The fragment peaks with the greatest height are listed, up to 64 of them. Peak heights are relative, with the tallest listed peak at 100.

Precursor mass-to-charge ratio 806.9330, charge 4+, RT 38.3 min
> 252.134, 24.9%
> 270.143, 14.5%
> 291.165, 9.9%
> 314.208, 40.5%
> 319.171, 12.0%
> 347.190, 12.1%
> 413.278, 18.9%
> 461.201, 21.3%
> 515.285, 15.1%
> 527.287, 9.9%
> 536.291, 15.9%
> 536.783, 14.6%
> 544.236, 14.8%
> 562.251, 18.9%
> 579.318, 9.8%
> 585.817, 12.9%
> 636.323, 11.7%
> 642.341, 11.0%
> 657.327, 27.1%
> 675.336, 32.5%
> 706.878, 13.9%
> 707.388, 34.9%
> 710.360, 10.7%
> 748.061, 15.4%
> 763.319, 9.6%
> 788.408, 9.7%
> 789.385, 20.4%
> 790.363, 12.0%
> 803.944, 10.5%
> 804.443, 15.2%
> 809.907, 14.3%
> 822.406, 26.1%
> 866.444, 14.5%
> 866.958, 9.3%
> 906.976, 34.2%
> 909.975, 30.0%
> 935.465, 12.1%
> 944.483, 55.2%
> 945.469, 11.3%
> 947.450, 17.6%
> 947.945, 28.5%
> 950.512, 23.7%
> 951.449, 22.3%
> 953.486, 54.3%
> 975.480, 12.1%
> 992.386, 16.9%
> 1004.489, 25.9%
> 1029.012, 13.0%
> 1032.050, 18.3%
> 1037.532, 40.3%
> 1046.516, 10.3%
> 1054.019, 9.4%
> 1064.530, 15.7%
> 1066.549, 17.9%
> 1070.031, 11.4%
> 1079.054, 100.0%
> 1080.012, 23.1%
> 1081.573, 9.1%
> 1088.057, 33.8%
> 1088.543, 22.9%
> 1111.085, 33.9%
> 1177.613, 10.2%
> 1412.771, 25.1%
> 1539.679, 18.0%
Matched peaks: 319.171 (y3), 527.287 (b12-18^2), 536.291 (b12^2), 579.318 (y5), 585.817 (b13^2), 706.878 (b15^2), 707.388 (y7), 803.944 (b17^2), 804.443 (b17^2 M+1), 809.907 (y16^2), 822.406 (y8), 906.976 (y18^2), 951.449 (y9), 1046.516 (y10-18), 1064.530 (y10), 1177.613 (y11), 1412.771 (b15)
Possible peptides:
* HVHLSGGVGLGGVLEPPSASPVIIEDGAFLGSR, good
Formula: C144H230N40O44 | Calculated monoisotopic mass: 3223.6990 Da | Precursor error: +1.2 ppm | Explained intensity: 22% | Bond coverage: 11 of 32 | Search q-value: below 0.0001 | Neutral mass: 3223.703 Da

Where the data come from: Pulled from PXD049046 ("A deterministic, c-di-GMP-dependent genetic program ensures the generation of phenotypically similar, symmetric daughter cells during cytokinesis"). The sample under study is from Myxococcus xanthus. For digestion, trypsin was used. Instrument: Orbitrap Exploris 480 (fragmentation by HCD).